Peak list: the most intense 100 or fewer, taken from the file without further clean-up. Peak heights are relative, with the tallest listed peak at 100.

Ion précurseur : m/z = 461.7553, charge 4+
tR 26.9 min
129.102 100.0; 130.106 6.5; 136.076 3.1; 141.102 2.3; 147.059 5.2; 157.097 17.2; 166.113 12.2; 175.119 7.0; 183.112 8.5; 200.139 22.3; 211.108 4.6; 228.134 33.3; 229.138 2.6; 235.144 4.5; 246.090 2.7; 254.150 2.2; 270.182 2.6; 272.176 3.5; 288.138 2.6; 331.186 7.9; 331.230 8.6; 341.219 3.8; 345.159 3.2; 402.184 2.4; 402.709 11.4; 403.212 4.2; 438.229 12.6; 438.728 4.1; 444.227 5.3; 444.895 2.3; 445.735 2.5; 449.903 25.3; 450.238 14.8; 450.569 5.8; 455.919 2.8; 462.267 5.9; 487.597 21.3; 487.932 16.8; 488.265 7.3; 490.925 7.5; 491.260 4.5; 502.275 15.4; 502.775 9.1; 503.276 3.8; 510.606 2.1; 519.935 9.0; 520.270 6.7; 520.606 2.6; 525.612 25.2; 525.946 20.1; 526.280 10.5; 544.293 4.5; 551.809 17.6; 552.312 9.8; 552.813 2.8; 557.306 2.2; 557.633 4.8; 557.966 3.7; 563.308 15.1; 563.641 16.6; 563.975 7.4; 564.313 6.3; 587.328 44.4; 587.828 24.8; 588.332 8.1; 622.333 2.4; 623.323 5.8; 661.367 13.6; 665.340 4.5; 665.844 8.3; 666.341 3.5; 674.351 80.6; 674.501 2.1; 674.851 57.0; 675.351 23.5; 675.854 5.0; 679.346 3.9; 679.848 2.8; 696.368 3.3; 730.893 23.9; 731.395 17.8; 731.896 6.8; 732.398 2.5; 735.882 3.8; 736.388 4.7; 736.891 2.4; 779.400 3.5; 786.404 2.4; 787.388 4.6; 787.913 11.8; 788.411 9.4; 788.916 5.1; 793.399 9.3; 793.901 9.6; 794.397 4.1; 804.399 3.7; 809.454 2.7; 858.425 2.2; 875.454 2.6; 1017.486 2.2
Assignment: GVLNIC[Propionamide]AVKAPGFGDRR
Posterior probability: 0.90
PTMs: propionamide on C6; Chemical formula: C80H134N26O22S; Intensity explained: 81%; Cleavages seen: 11 of 16; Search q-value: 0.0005; From protein: Chaperonin GroEL (groEL, B2UKV8); Position in protein: 268-284; Organism: Akkermansia muciniphila; Observed mass: 1842.992 Da
Marked peaks: 129.102: a2, 674.351: y12(2+), 674.851: y12(2+) iso1, 587.328: y11(2+), 228.134: internal LN, 449.903: y12(3+), 525.612: y14(3+), 587.828: y11(2+) iso1, 730.893: y13(2+), 675.351: y12(2+) iso2, 200.139: internal KA, 487.597: y13(3+), 525.946: y14(3+) iso1, 731.395: y13(2+) iso1, 551.809: y10(2+), 157.097: b2, 487.932: y13(3+) iso1, 563.641: y15(3+) iso1, 502.275: y9(2+), 563.308: y15(3+), 450.238: y12(3+) iso1, 438.229: y8(2+), 166.113: y2(2+), 787.913: y14(2+), 402.709: y7(2+), 526.280: y14(3+) iso2, 552.312: y10(2+) iso1, 788.411: y14(2+) iso1, 502.775: y9(2+) iso1, 665.844: y12-NH3(2+), 588.332: y11(2+) iso2, 563.975: y15(3+) iso2, 488.265: y13(3+) iso2, 175.119: y1, 731.896: y13(2+) iso2, 130.106: a2 iso1, 564.313: y15(3+) iso3, 450.569: y12(3+) iso2, 788.916: y14(2+) iso2, 675.854: y12(2+) iso3, 787.388: y7-NH3, 665.340: y12-H2O(2+), 403.212: y7(2+) iso1, 438.728: y8(2+) iso1, 503.276: y9(2+) iso2, 341.219: internal LNI, 666.341: y12-NH3(2+) iso1, 779.400: y14-NH3(2+), 345.159: internal C[Propionamide]AV, 552.813: y10(2+) iso2, 246.090: internal C[Propionamide]A, 270.182: b3, 875.454: y8, 229.138: internal LN iso1, 288.138: internal IC[Propionamide], 732.398: y13(2+) iso3, 786.404: y7-H2O, 858.425: y8-NH3

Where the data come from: Taxon: Akkermansia muciniphila ATCC BAA-835. The sample: strain: MucT (ATCC BAA-835); material: cells; medium: basal medium; treatment: vehicle control; time: 12 h. Protein cleavage by trypsin. Setup: Orbitrap Exploris 480, HCD.